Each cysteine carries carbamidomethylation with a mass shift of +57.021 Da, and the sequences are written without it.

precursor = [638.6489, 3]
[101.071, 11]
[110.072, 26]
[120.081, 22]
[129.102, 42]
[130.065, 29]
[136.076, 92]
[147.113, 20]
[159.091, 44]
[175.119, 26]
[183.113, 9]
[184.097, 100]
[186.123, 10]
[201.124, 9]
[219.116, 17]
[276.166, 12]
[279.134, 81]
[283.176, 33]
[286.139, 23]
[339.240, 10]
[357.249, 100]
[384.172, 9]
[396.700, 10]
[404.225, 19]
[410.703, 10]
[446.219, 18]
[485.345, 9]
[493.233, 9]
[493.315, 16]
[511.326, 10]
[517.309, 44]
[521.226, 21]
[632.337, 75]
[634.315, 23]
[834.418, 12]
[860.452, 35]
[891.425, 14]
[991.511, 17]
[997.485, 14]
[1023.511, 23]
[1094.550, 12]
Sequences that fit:
* M[Oxidation]VHHLWAYK[Succinyl]DLQTR, probability 90%
Mods: oxidation on M1 and succinylation on K9; Chemical formula: C86H128N24O24S; Theoretical neutral mass: 1912.9254 Da; Protein's organism: Mus musculus; Precursor neutral mass: 1912.925 Da; Peptide ends: one end was not made by the enzyme; Residues whose order the peaks leave open: M1-V2
Ion assignments: [(175.119, "y1"), (276.166, "y2"), (404.225, "y3"), (517.309, "y4"), (632.337, "y5"), (860.452, "y6"), (1023.511, "y7"), (1094.550, "y8"), (834.418, "y12(2+)"), (384.172, "b3"), (521.226, "b4"), (634.315, "b5"), (410.703, "b6(2+)"), (891.425, "b7"), (446.219, "b7(2+)"), (183.113, "b2-64"), (219.116, "a2"), (493.233, "a4"), (101.071, "imm(Q)"), (110.072, "imm(H)"), (136.076, "imm(Y)"), (159.091, "imm(W)")]

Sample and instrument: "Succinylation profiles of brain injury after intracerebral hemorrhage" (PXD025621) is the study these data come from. Sample: Mus musculus. Conditions of this sample: strain: C57BL/6; material: brain tissue; treatment: sham (saline injection); time: 3 days after surgery; extract: succinyllysine-enriched peptides. Digested with trypsin. The measurements used Q Exactive HF as the mass spectrometer and HCD for fragmentation.